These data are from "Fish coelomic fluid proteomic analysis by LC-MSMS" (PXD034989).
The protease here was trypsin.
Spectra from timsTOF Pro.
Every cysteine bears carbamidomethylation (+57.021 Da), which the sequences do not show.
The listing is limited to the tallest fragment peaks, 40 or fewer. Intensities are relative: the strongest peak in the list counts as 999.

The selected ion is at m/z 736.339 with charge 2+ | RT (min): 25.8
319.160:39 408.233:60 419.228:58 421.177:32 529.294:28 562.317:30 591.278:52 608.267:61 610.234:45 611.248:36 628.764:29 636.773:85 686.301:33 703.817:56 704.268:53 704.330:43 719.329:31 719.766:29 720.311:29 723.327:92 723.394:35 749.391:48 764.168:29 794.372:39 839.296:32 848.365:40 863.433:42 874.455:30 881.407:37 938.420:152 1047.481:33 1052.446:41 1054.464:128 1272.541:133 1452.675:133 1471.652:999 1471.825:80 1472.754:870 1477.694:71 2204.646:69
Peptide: IFDSAGSALGCAM[Oxidation]R [probable, 90%]
Calculated mass: 1470.6595 Da | Bonds covered: 5 of 13 | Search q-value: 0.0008 | Precursor neutral mass: 1470.663 Da | Order not shown by the fragments: I1-A5, G10-R14
Ion assignments: 610.23 (y5); 723.33 (y6); 794.37 (y7); 881.41 (y8); 938.42 (y9); 591.28 (b6)